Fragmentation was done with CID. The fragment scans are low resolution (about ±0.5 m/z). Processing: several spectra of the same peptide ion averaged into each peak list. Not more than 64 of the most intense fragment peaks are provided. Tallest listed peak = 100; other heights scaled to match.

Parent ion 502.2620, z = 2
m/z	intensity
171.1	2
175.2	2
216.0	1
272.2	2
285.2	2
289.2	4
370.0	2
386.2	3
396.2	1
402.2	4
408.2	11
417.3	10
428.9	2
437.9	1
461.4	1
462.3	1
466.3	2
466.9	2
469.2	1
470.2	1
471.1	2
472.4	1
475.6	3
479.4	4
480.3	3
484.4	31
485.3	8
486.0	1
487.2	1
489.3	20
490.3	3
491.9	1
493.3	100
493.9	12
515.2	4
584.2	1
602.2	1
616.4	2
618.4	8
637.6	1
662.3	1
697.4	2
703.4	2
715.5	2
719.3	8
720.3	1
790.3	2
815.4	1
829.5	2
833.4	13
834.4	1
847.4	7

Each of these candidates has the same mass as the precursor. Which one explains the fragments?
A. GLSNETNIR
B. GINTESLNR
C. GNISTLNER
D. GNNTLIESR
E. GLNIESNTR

Option B.

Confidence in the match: very strong, 99%
What each peak is: 493.3: precursor-H2O^2+, 489.3: y_4, 833.4: y_7, 408.2: y_7-H2O^2+, 417.3: y_7^2+, 618.4: y_5, 719.3: y_6, 289.2: y_2, 402.2: y_3, 515.2: b_5, 490.3: y_4 isotope, 386.2: b_4, 175.2: y_1, 720.3: y_6 isotope, 834.4: y_7 isotope